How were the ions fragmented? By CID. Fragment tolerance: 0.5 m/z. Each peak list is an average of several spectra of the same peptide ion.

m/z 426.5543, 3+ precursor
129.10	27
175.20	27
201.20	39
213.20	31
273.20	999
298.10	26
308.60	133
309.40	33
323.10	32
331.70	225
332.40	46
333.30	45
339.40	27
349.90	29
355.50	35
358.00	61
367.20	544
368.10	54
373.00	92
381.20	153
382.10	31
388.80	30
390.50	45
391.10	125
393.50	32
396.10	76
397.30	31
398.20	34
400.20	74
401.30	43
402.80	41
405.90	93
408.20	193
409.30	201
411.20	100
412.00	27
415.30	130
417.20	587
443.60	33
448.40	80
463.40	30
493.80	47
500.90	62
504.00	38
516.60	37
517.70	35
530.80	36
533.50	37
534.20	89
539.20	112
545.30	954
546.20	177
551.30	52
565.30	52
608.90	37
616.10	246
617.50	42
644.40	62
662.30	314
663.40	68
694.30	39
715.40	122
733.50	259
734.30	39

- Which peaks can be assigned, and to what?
  * 175.20 = y1 +R
* 448.40 = y4 +DGT
* 545.30 = y5 +P
* 273.20 = y5++
* 616.10 = y6 +A
* 308.60 = y6++
* 373.00 = y7++ +Q
* 539.20 = y10++ +AYV
* 201.20 = b2 +VT
* 534.20 = b5 +AYV
* 662.30 = b6 +Q
* 331.70 = b6++
* 733.50 = b7 +A
* 367.20 = b7++
* 417.20 = b4-H2O
* 715.40 = b7-H2O
* 546.20 = y5 13C
* 663.40 = b6 13C

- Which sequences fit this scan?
  1. VTAYVQAPDGTR | 0.99